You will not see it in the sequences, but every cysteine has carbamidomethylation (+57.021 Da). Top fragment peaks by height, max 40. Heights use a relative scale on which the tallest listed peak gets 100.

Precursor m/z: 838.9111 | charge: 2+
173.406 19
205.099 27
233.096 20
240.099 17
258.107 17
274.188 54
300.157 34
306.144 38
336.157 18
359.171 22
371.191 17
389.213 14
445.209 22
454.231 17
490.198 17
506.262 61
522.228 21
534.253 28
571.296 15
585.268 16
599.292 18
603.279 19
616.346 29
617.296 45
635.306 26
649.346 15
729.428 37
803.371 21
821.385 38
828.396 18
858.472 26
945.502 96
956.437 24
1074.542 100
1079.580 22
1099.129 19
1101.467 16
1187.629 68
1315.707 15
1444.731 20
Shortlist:
#1 TMEQLESQ(deam)LGAVDVR (prob. 99%)
Chemical formula: C69H117N19O27S | Calculated monoisotopic mass: 1675.8087 Da | Error: -0.6 ppm | Explained intensity: 55% | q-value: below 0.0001 | Protein's organism: Ferrimicrobium acidiphilum | Order not shown by the fragments: T1-M2, E3-Q4, G10-V12, V14-R15
Peak assignments: 1074.54 y10 | 945.50 y9 | 1187.63 y11 | 274.19 y2 | 729.43 y7 | 300.16 internal-Q(deam)LG | 616.35 y6 | 205.10 a2 | 858.47 y8 | 1444.73 y13 | 233.10 b2 | 603.28 b5 | 258.11 internal-EQ | 490.20 b4 | 240.10 internal-EQ-H2O | 371.19 internal-EQL | 585.27 b5-H2O | 649.35 y12-H2O^2 | 389.21 y3

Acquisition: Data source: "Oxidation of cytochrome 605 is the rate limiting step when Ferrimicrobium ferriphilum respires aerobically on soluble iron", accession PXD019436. Species: Ferrimicrobium acidiphilum DSM 19497. Digest: trypsin. Instrument: Orbitrap Fusion, HCD.